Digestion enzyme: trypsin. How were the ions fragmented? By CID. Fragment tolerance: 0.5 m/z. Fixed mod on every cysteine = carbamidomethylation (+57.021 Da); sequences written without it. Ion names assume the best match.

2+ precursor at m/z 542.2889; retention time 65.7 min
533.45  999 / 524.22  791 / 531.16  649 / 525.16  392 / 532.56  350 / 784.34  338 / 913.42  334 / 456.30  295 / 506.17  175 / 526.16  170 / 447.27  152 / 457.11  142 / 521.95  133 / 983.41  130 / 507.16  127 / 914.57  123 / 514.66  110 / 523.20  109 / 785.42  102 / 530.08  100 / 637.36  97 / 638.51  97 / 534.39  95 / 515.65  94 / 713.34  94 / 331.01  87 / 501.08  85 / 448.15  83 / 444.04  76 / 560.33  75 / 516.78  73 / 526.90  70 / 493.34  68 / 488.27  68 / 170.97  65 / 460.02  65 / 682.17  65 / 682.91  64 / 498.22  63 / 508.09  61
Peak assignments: 524.22 (y4); 637.36 (y5 +L); 784.34 (y6 +F); 913.42 (y7 +E); 170.97 (b2 +GI); 447.27 (b4 +EF); 560.33 (b5 +L); 506.17 (y4-H2O); 533.45 (p-H2O^2+); 785.42 (y6 isotope); 914.57 (y7 isotope)
Putative peptide: GIEFLETFK
Confidence in the match: high, 95%
Other candidates: none found
Modifications: none | Monoisotopic mass: 1082.5648 Da | Precursor mass error: -1.4 ppm | Explained intensity: 45% | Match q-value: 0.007 | Order not shown by the fragments: G1-I2, E6-K9